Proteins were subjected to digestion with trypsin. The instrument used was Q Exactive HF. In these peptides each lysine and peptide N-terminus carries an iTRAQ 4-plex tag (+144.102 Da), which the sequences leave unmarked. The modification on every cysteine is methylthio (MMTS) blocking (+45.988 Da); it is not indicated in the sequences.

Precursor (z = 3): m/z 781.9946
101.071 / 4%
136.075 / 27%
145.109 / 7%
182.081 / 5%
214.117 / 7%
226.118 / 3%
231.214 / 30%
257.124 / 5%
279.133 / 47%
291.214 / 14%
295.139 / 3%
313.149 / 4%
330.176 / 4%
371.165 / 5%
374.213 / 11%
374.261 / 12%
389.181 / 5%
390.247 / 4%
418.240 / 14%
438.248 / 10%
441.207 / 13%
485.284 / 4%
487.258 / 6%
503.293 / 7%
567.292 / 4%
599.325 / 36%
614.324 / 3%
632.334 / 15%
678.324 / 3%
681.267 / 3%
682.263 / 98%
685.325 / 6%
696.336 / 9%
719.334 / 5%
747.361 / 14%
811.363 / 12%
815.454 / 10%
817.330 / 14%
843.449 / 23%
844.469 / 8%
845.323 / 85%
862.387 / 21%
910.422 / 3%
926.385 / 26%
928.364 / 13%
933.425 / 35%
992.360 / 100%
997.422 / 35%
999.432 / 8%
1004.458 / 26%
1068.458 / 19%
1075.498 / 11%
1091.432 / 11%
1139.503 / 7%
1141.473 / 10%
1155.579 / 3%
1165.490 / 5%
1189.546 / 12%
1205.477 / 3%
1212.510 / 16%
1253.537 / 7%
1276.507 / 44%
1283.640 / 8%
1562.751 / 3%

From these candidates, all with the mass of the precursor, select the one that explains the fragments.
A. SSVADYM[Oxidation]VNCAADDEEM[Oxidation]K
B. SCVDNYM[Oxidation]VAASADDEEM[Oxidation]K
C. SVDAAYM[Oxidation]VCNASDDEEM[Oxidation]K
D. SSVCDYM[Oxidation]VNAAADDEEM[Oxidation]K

D
Per candidate, the matched b and y ions number 11 for A, 7 for B, 6 for C and 17 for D.

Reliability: confident
Matched peaks: immonium Y at 136.075; cleaved tag at 145.109; internal VN at 214.117; internal NAA at 257.124; y1 at 291.214; a3 at 390.247; b3 at 418.240; y2 at 438.248; y3-CH4SO at 503.293; y3 at 567.292; y4-CH4SO at 632.334; y4-H2O at 678.324; b5 at 682.263; y4 at 696.336; y5-CH4SO at 747.361; y5 at 811.363; a6 at 817.330; b6 at 845.323; y6-CH4SO at 862.387; y6 at 926.385; b7-CH4SO at 928.364; y7-CH4SO at 933.425; b7 at 992.360; y7 at 997.422; y8-CH4SO at 1004.458; y8 at 1068.458; y9-CH4SO at 1075.498; b8 at 1091.432; y9 at 1139.503; b9-CH4SO at 1141.473; y10-CH4SO at 1189.546; b9 at 1205.477; b10-CH4SO at 1212.510; y10 at 1253.537; b10 at 1276.507